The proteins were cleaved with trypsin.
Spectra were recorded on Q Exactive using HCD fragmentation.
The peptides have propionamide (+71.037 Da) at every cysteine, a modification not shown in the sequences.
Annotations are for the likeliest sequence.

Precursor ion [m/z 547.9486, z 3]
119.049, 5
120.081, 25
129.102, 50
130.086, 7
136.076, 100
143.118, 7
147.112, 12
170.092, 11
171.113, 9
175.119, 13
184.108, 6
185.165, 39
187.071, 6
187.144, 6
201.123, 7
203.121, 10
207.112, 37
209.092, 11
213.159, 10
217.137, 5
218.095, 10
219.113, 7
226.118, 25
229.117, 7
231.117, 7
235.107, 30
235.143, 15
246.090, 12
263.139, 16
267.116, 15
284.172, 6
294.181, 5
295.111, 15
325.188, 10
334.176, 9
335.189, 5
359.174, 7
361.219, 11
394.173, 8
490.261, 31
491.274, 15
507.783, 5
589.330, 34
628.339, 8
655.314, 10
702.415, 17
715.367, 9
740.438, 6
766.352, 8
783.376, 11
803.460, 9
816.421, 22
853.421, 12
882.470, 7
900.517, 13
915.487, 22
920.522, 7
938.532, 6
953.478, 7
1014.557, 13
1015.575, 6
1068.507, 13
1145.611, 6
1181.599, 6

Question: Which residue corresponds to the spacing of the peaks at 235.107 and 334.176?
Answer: With a residue mass of 99.068, valine (V) matches the gap of 99.069.

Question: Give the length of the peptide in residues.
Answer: 15 residues.

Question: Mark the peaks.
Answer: 147.112 y1 +K; 335.189 y3 +ST; 491.274 y5 +GV; 628.339 y6 +H; 715.367 y7 +S; 816.421 y8 +T; 915.487 y9 +V; 1014.557 y10 +V; 507.783 y10^2+; 1145.611 y11 +M; 235.107 b2 +YA; 334.176 b3 +V; 129.102 y1-H2O; 130.086 y1-NH3; 207.112 a2; 136.076 imm Y

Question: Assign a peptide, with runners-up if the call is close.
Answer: YAVYMVVTSHGVSTK (prob. 99%)
Probably mixed in: KVPQVSTPTLVEVSR, 3+, precursor 547.32. Ions: 175.119 y1; 361.219 y3; 490.261 y4; 589.330 y5; 702.415 y6; 803.460 y7; 900.517 y8; 938.532 b9